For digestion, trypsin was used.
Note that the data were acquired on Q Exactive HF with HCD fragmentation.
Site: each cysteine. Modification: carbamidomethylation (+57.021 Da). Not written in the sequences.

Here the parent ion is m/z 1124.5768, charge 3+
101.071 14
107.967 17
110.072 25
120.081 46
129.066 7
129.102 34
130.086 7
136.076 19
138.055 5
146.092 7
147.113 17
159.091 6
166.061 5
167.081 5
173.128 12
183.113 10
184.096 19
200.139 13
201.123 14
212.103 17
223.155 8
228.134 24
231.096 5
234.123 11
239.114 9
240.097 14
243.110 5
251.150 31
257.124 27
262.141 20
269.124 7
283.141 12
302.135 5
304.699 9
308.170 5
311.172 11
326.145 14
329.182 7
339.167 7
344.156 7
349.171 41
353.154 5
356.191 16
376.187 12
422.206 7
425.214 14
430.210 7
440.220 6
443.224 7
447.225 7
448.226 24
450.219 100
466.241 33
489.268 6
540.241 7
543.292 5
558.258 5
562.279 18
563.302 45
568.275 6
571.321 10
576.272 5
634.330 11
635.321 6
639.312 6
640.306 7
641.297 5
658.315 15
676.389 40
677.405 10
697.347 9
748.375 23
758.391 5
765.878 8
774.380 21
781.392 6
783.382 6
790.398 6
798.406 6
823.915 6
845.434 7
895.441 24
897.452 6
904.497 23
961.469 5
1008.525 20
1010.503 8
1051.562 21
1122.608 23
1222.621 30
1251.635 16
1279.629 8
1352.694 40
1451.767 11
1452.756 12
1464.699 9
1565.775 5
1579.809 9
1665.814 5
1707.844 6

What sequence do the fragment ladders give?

At charge 3+, a precursor m/z of 1124.5768 gives a neutral mass of 3370.709 Da.

Series: y; read from: C-terminus; start: water plus a proton (19.018):
y1 147.113: +128.095 = K
y2 262.141: +115.028 = D
y3 349.171: +87.030 = S
y4 450.219: +101.048 = T
y6 676.389: +226.170 = perhaps L/I + L/I
y 904.497: +228.108 = possibly D + L/I, or E + V, or M + P
y 1051.562: +147.065 = F
y 1122.608: +71.046 = A
y 1251.635: +129.027 = E
y 1352.694: +101.059 = T
y 1451.767: +99.073 = V
y 1579.809: +128.042 = Q
Mass difference, last y ion to MH+: 1791.91 = an unresolved gap

b ions in order from the N-terminus, measured from a proton (1.007):
b2 251.150: +250.143 = possibly H + L/I
b3 308.170: +57.020 = G
b5 466.241: +158.071 = possibly A + S, or G + T
b6 563.302: +97.061 = P
b7 634.330: +71.028 = A
b8 748.375: +114.045 = N
b9 895.441: +147.066 = F
b10 1008.525: +113.084 = L/I
b12 1222.621: +214.096 = possibly D + V
b13 1279.629: +57.008 = G
b 1464.699: +185.070 = possibly A + N, or G + Q

Joining the ladders at b 1464.699 and y 1579.809: 328.22 = an unresolved gap

Together the steps give [250.143]G[158.071]PANFL[214.096]G[185.070][328.22]QVTEAF[228.108][226.170]TSDK, with each open stretch written as its mass. Any L could be I.

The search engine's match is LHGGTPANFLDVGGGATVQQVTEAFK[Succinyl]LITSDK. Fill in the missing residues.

250.143 Da is LH, whose residues add up to 250.143.
158.071 Da is GT, whose residues add up to 158.069.
214.096 Da is DV, whose residues add up to 214.095.
185.070 Da is GGA, whose residues add up to 185.080.
328.22 Da is TVQ, whose residues add up to 328.175.
228.108 Da is K[Succinyl], whose residues add up to 228.111.
226.170 Da is LI, whose residues add up to 226.168.
Total: 3370.704 Da calculated, 3370.709 Da from the precursor.

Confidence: almost certain, 99%
Fragment ions:
147.113	y1
262.141	y2
349.171	y3
450.219	y4
676.389	y6
904.497	y7
1051.562	y8
1122.608	y9
1251.635	y10
1352.694	y11
1451.767	y12
1579.809	y13
251.150	b2
308.170	b3
466.241	b5
563.302	b6
634.330	b7
748.375	b8
895.441	b9
448.226	b9^2+
1008.525	b10
562.279	b11^2+
1222.621	b12
1279.629	b13
697.347	b15^2+
1464.699	b16
1565.775	b17
783.382	b17^2+
1010.503	b21^2+
129.102	y1-H2O
130.086	y1-NH3
845.434	y14-H2O^2+
774.380	b17-H2O^2+
823.915	b18-H2O^2+
1452.756	b28-H2O^2+
223.155	a2
129.066	internal-GA
173.128	internal-TV-CO
183.113	internal-TV-H2O
200.139	internal-VQ-CO
201.123	internal-TV
228.134	internal-VQ
231.096	internal-TE
243.110	internal-GGGA
257.124	internal-QQ
283.141	internal-PAN
302.135	internal-TEA
311.172	internal-TVQ-H2O
329.182	internal-TVQ
353.154	internal-HGGT
356.191	internal-VQQ
376.187	internal-FK[Succinyl]
430.210	internal-PANF
447.225	internal-AFK[Succinyl]
489.268	internal-FK[Succinyl]L
543.292	internal-PANFL
658.315	internal-PANFLD
101.071	immonium Q
110.072	immonium H
120.081	immonium F